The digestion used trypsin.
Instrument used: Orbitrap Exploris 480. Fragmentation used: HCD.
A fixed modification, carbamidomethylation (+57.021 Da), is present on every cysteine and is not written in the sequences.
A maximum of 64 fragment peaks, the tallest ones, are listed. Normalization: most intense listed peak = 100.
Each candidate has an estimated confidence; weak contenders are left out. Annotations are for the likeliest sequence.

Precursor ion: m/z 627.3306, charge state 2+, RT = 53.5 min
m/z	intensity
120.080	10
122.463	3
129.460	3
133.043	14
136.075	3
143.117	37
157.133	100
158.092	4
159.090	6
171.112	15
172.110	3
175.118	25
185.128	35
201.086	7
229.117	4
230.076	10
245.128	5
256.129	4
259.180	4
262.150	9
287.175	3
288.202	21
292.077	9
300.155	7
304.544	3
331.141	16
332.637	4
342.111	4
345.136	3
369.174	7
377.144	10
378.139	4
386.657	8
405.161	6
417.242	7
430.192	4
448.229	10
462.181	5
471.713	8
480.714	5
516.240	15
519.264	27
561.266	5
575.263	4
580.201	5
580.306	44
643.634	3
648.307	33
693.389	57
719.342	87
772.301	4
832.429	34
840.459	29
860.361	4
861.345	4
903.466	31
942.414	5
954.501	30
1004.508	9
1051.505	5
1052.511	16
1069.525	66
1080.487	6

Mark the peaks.
120.080 (immonium F) | 136.075 (immonium Y) | 157.133 (a2) | 158.092 (y1-NH3) | 175.118 (y1) | 185.128 (b2) | 229.117 (internal LD) | 230.076 (internal DN) | 288.202 (y2) | 300.155 (b3) | 377.144 (internal DNF) | 417.242 (y3) | 561.266 (b5) | 580.306 (y4) | 693.389 (y5) | 840.459 (y6) | 954.501 (y7) | 1069.525 (y8)

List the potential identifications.
ALDNFLYEIR
Reliability: secure, 99%
Runners-up: none

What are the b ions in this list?
b2, b3 and b5.

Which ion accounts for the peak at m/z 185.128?
m/z 185.128 represents b2, namely the first 2 residues (AL), charge 1+.